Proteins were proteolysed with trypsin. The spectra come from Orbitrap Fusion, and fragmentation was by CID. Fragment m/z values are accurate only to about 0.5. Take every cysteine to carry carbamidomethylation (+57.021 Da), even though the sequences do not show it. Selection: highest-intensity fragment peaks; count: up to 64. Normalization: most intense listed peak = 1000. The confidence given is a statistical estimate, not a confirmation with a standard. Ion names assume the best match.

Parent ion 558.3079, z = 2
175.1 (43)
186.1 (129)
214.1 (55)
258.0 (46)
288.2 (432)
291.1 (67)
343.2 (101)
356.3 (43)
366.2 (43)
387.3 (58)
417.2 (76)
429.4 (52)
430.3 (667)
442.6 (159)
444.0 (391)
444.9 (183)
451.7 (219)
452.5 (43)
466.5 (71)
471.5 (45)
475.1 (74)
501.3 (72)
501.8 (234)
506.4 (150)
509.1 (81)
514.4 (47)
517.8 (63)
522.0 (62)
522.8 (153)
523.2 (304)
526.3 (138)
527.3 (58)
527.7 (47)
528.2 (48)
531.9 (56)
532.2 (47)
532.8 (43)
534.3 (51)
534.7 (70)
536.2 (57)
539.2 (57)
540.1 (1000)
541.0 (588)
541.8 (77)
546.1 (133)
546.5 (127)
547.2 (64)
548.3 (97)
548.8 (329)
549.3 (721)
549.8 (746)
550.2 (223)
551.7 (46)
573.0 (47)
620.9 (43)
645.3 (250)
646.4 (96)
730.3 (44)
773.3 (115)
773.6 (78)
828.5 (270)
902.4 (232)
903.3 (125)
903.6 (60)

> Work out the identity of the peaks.
175.1 [y1] | 288.2 [y2] | 417.2 [y3] | 546.1 [y4] | 645.3 [y5] | 773.3 [y6] | 387.3 [y6^2] | 902.4 [y7] | 451.7 [y7^2] | 501.3 [y8^2] | 214.1 [b2] | 343.2 [b3] | 828.5 [b7] | 186.1 [a2] | 549.3 [precursor-18^2] | 646.4 [y5 isotope] | 903.3 [y7 isotope]

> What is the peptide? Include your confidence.
NVEKVEEIR (confidence 99%)

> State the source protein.
Chorismate synthase (CBE1, Q56YR0), residues 464 to 472 (other genes whose proteins hold it: 5).

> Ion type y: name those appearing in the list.
y1, y2, y3, y4, y5, y6, y7 and y8.

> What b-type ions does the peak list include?
b2, b3 and b7.